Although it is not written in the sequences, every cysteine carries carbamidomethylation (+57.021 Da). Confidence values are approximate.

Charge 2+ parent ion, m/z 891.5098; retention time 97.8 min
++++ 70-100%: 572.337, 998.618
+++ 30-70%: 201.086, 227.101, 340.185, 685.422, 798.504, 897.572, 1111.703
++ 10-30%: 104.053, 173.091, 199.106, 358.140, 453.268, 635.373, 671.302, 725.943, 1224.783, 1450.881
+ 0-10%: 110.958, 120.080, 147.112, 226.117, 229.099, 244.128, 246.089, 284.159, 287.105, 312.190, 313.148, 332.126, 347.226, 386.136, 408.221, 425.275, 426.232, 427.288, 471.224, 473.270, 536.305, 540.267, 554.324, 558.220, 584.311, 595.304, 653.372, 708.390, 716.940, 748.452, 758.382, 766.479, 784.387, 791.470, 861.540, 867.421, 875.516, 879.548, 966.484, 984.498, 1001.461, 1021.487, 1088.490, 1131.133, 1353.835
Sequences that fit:
- AEMPELLTVILPQSLK	99%
Modified residues: none
Molecular formula: C81H140N18O24S
Theoretical neutral mass: 1781.0009 Da
Error: +2.3 ppm
Intensity explained: 84%
Precursor neutral mass: 1781.005 Da
Labelled peaks: 104.053: imm M; 147.112: y(1)+; 173.091: a(2)+; 199.106: internal PE-CO; 201.086: b(2)+; 226.117: internal PQ; 227.101: internal PE; 229.099: internal MP; 313.148: internal PQS; 332.126: b(3)+; 340.185: internal PEL; 347.226: y(3)+; 358.140: internal EMP; 426.232: internal LPQS; 427.288: internal LLTV; 453.268: internal PELL; 471.224: internal MPEL; 554.324: y(5)-H2O+; 558.220: b(5)+; 572.337: y(5)+; 671.302: b(6)+; 685.422: y(6)+; 716.940: y(13)-H2O++; 725.943: y(13)++; 784.387: b(7)+; 791.470: y(14)++; 798.504: y(7)+; 867.421: b(8)-H2O+; 897.572: y(8)+; 966.484: b(9)-H2O+; 984.498: b(9)+; 998.618: y(9)+; 1111.703: y(10)+; 1224.783: y(11)+; 1353.835: y(12)+; 1450.881: y(13)+

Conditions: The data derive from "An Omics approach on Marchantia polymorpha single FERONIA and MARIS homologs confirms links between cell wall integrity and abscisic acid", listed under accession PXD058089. Sample from Marchantia polymorpha. The proteins were cleaved with trypsin. The measurements used Q Exactive Plus as the mass spectrometer and HCD for fragmentation.